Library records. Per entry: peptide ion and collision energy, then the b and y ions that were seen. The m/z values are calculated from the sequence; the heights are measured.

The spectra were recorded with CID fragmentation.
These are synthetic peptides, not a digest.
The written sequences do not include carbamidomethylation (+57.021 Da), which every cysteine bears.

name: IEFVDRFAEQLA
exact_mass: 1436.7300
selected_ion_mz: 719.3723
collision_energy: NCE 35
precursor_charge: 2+
mz        abundance Annotation
=============================
243.134   20        b2
331.198   20        y3
390.202   10        b3
460.240   30        y4
489.271   20        b4
531.277   10        y5
554.277   60        b9 2+
598.309   20        y10 2+
604.298   60        b5
618.306   1000      b10 2+
662.830   10        y11 2+
674.848   480       b11 2+
678.346   20        y6
760.399   40        b6
834.447   20        y7
907.467   40        b7
949.474   30        y8
978.504   160       b8
1048.542  20        y9
1107.547  130       b9
1195.611  40        y10
1235.605  160       b10

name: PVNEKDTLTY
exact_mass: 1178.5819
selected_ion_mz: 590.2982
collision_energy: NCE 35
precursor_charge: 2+
mz        abundance Annotation
=============================
182.081   224       y1
197.128   245       b2
283.129   633       y2
311.171   102       b3
342.172   20        b6 2+
392.695   61        b7 2+
396.213   20        y3
435.216   82        y7 2+
440.214   245       b4
449.237   82        b8 2+
497.261   41        y4
499.761   796       b9 2+
541.772   41        y9 2+
568.309   163       b5
683.336   163       b6
740.383   163       y6
784.384   265       b7
869.425   163       y7
897.468   898       b8
983.468   1000      y8
998.515   388       b9
1082.536  82        y9

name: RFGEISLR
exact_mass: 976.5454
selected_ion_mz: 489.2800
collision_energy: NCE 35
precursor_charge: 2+
mz        abundance Annotation
=============================
175.119   690       y1
244.663   60        y4 2+
245.624   90        b4 2+
288.203   120       y2
302.166   20        b5 2+
304.177   60        b2
345.682   40        b6 2+
361.198   230       b3
375.235   340       y3
402.224   20        b7 2+
411.229   20        y7 2+
490.241   30        b4
603.325   400       b5
617.362   50        y5
674.383   510       y6
690.357   600       b6
803.441   920       b7
821.452   1000      y7

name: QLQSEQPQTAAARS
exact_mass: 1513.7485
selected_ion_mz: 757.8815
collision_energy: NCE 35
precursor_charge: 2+
mz        abundance Annotation
=============================
262.151   30        y2
333.188   110       y3
352.688   20        y7 2+
370.208   50        b3
404.225   220       y4
457.241   20        b4
465.244   10        y9 2+
475.262   100       y5
573.281   30        y11 2+
576.310   100       y6
586.283   80        b5
637.310   100       y12 2+
693.852   50        y13 2+
704.369   40        y7
705.360   250       b13 2+
714.342   200       b6
801.421   1000      y8
929.480   310       y9
939.453   30        b8
1040.501  40        b9
1058.522  80        y10
1111.538  70        b10
1145.555  170       y11
1182.575  50        b11
1253.612  40        b12
1273.613  70        y12

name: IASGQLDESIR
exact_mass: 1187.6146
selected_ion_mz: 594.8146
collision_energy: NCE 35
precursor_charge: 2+
mz        abundance Annotation
=============================
175.119   50        y1
185.128   100       b2
272.160   80        b3
288.203   90        y2
329.182   30        b4
375.235   210       y3
430.727   60        y7 2+
457.241   160       b5
459.238   50        y8 2+
502.754   930       y9 2+
504.278   300       y4
538.273   270       y10 2+
570.325   180       b6
619.305   670       y5
685.352   120       b7
732.389   730       y6
814.394   90        b8
860.447   170       y7
901.426   30        b9
917.469   290       y8
1004.501  1000      y9
1014.510  80        b10
1075.538  120       y10

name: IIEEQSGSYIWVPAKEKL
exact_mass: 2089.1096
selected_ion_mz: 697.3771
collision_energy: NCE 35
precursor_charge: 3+
mz        abundance Annotation
=============================
227.175   30        b2
343.216   10        y6 2+
356.218   10        b3
485.261   20        b4
613.319   20        b5
667.379   10        y11 2+
685.424   60        y6
739.406   110       y13 2+
784.493   10        y7
803.435   90        y14 2+
867.957   160       y15 2+
932.478   1000      y16 2+
970.572   10        y8
989.020   60        y17 2+